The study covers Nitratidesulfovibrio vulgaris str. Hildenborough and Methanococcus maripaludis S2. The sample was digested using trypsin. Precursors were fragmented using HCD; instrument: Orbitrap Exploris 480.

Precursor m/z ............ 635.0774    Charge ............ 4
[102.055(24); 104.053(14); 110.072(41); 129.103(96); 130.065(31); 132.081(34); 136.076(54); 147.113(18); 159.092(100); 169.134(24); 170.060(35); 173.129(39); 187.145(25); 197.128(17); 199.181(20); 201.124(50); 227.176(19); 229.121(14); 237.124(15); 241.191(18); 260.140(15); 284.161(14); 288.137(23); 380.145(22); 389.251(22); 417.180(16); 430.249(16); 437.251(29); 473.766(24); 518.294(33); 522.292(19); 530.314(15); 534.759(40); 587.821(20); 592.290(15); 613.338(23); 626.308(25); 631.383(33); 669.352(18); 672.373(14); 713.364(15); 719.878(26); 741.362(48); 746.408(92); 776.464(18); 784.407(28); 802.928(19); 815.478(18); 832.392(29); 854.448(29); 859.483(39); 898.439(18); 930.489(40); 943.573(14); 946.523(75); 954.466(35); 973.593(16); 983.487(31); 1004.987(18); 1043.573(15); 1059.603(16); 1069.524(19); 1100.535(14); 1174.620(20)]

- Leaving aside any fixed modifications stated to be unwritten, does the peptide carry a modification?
  Nope.

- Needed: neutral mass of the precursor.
  2536.280 Da, where the mass equals 4 times (m/z − 1.00728).

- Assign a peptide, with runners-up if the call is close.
  WTIKTPNEETYDISIDIEKNK
Match probability: 99%

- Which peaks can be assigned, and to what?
  147.113 -> y1, 389.251 -> y3, 518.294 -> y4, 631.383 -> y5, 746.408 -> y6, 859.483 -> y7, 430.249 -> y7²⁺, 946.523 -> y8, 473.766 -> y8²⁺, 1059.603 -> y9, 530.314 -> y9²⁺, 1174.620 -> y10, 587.821 -> y10²⁺, 669.352 -> y11²⁺, 719.878 -> y12²⁺, 784.407 -> y13²⁺, 954.466 -> y16²⁺, 1004.987 -> y17²⁺, 288.137 -> b2, 129.103 -> y1-H2O, 613.338 -> b5-NH3, 592.290 -> b10-NH3²⁺, 260.140 -> a2, 173.129 -> int(IS-CO), 201.124 -> int(IS), 229.121 -> int(DI), 380.145 -> int(TYD), 102.055 -> Imm-E, 136.076 -> Imm-Y, 159.092 -> Imm-W

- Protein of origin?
  Isoleucine--tRNA ligase (ileS, Q6LX78, Methanococcus maripaludis), residues 1014 to 1034.

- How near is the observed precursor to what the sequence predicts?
  Theory gives m/z 635.0747; the error is then +4.2 ppm.